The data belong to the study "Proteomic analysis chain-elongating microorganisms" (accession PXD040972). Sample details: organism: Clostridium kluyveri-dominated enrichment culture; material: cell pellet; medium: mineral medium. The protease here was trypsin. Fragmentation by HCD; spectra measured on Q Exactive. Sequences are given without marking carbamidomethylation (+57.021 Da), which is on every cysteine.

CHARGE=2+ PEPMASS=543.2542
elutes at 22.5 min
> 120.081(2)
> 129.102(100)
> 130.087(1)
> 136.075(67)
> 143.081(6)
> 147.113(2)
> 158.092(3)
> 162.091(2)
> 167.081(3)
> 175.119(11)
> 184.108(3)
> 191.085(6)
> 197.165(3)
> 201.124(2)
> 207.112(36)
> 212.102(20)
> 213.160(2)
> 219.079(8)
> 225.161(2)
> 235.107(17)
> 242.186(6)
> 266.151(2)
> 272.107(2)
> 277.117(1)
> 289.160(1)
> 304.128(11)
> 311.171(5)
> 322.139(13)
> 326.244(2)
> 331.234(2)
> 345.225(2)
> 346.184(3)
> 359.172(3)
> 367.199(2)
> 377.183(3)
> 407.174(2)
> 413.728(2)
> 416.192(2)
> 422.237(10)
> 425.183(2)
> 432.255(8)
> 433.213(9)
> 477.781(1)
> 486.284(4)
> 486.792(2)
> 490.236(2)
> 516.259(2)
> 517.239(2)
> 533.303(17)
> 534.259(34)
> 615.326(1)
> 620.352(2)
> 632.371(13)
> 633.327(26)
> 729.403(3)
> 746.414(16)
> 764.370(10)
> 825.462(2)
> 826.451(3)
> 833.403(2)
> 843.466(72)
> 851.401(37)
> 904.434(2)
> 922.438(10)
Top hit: YASMVTSGNR
Confidence: confident, 99%
Calculated mass: 1084.4971 Da
Explained intensity: 48%
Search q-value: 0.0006
Order not fixed by the main ion series: none
Peak annotations: 136.075 is imm. Y; 851.401 is y_8; 207.112 is a_2; 534.259 is y_5; 633.327 is y_6; 235.107 is b_2; 322.139 is b_3; 304.128 is b_3-H2O; 175.119 is y_1; 764.370 is y_7; 922.438 is y_9; 433.213 is y_4; 219.079 is int. SM; 191.085 is int. SM-CO; 158.092 is y_1-NH3; 346.184 is y_3; 416.192 is y_4-NH3; 517.239 is y_5-NH3; 904.434 is y_9-H2O; 201.124 is int. VT; 289.160 is y_2; 615.326 is y_6-H2O